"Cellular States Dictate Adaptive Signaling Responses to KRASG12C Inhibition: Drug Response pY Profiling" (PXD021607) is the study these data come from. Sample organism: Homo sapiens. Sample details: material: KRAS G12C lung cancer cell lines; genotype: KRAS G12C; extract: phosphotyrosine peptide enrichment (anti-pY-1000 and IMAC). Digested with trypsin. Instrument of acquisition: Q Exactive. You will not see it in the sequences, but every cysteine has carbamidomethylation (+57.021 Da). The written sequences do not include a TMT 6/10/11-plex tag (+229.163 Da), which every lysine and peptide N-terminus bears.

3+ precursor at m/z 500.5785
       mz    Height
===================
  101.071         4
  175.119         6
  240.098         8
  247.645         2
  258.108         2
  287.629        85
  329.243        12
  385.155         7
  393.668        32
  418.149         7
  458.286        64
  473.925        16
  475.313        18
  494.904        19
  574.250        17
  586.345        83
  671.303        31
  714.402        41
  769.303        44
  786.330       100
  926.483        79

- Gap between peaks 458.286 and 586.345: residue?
  Observed difference: 128.059. Matching residue: glutamine (Q). Residue mass: 128.059.

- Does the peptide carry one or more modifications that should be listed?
  Yes. Modification entry: phosphorylation on Y7.

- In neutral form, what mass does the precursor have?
  1498.714 Da [(m/z − 1.00728) × 3].

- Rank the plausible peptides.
  1. VEQQPDY[Phospho]RR (confidence 0.98)

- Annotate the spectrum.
  Q immonium at 101.071; y(1) at 175.119; int EQ-H2O at 240.098; int EQ at 258.108; y(3)²⁺ at 287.629; b(1) at 329.243; y(5)-NH3²⁺ at 385.155; y(5)²⁺ at 393.668; b(2) at 458.286; p-NH3³⁺ at 494.904; y(3) at 574.250; b(3) at 586.345; b(4) at 714.402; y(5)-NH3 at 769.303; y(5) at 786.330; b(6) at 926.483

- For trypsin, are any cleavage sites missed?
  1 in total, after R8.

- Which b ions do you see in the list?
  b1, b2, b3, b4 and b6.

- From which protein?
  Afadin (AFDN, P55196), residues 578 to 586.

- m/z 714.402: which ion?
  m/z 714.402 is b(4): the first 4 residues (VEQQ), charge 1+.